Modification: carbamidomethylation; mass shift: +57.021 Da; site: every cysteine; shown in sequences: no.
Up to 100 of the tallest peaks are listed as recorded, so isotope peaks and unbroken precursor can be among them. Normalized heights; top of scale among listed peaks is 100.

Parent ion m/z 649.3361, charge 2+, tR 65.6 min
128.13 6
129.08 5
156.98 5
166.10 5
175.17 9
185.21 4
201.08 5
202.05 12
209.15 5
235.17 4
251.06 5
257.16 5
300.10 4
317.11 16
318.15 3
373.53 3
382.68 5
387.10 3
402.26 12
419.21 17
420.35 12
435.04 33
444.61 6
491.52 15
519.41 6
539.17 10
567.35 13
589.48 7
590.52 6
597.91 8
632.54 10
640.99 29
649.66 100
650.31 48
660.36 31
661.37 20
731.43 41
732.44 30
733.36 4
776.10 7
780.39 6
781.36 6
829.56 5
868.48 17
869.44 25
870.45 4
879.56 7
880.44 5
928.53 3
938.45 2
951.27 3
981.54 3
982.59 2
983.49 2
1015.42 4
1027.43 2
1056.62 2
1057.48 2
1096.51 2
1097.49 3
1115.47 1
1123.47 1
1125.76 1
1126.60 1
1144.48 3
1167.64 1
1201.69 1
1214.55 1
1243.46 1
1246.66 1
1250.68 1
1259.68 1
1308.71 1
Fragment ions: 175.17 = y_1, 419.21 = y_3, 589.48 = y_5, 660.36 = y_6, 731.43 = y_7, 868.48 = y_8, 435.04 = y_8²⁺, 981.54 = y_9, 491.52 = y_9²⁺, 1096.51 = y_10, 202.05 = b_2, 317.11 = b_3, 567.35 = b_5, 780.39 = b_8, 879.56 = b_9, 1123.47 = b_11, 185.21 = b_2-NH3, 300.10 = b_3-NH3, 539.17 = a_5, 402.26 = y_3-NH3 or a_4, 880.44 = b_9 13C, 982.59 = y_9 13C
ID: NSDLHAAAVPFR
Conf.: confident, 99%
Formula: C57H88N18O17
Error: +0.1 ppm
Matched intensity: 39%
Protein: Apolipoprotein Bb, tandem duplicate 1 isoform X1 (apobb.1, A0A8M2B7H0)
Organism: Danio rerio
Order not fixed by the main ion series: N1-S2, P10-F11

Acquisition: Origin (species): Danio rerio. The sample: material: extracellular vesicles. Digest: trypsin. Acquisition details: instrument LTQ Orbitrap, fragmentation HCD. Fragment m/z values are accurate only to about 0.5.